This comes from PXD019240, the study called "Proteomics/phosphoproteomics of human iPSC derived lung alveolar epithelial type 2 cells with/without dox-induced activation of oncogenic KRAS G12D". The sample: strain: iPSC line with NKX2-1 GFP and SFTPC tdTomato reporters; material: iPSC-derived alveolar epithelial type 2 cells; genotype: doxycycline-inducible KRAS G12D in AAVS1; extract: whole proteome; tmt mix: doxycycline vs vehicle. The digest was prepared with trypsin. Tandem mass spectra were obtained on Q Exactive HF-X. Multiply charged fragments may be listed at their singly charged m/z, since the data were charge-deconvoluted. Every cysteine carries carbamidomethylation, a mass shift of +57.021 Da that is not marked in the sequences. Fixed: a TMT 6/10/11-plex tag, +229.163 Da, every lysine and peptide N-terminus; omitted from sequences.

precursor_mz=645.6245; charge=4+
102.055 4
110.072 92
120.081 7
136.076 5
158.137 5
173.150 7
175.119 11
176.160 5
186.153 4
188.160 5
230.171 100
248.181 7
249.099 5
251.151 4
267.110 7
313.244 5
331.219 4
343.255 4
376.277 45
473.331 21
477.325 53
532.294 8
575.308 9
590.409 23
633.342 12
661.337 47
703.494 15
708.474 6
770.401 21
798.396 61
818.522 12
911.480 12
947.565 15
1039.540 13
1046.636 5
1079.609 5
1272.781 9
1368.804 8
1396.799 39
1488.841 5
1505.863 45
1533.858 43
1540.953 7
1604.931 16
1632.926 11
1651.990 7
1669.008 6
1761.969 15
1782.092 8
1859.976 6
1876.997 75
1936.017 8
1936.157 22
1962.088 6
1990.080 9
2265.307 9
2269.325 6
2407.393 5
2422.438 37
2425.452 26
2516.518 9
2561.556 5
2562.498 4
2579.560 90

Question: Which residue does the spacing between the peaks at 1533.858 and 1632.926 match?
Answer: Observed 99.068, residue mass 99.068, matched to valine (V).

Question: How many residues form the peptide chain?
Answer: It contains 16 residues.

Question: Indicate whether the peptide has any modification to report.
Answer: None to report.

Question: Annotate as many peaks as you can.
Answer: cleaved tag = 230.171; Imm-H = 110.072; b12 = 1876.997; b5 = 798.396; y2 = 477.325; b4 = 661.337; y1 = 376.277; a9 = 1505.863; b9 = 1533.858; b8 = 1396.799; y3 = 590.409; a5 = 770.401; a10 = 1604.931; b11 = 1761.969; y4 = 703.494; y6 = 947.565; b7 = 1039.540; b6 = 911.480; a4 = 633.342; y5 = 818.522; b10 = 1632.926; b13 = 1990.080; b3 = 532.294; y11 = 1782.092; a8 = 1368.804; y10-NH3 = 1651.990; internal EH = 267.110; y9 = 1540.953; a13 = 1962.088; y10 = 1669.008; b12-NH3 = 1859.976; internal EH-H2O = 249.099; y7 = 1046.636; b1 = 331.219; Imm-E = 102.055; internal HL = 251.151

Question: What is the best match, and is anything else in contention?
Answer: TSNEHLQKHVEDLLTK (99%)

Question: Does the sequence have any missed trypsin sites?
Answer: It contains 1, located after K8.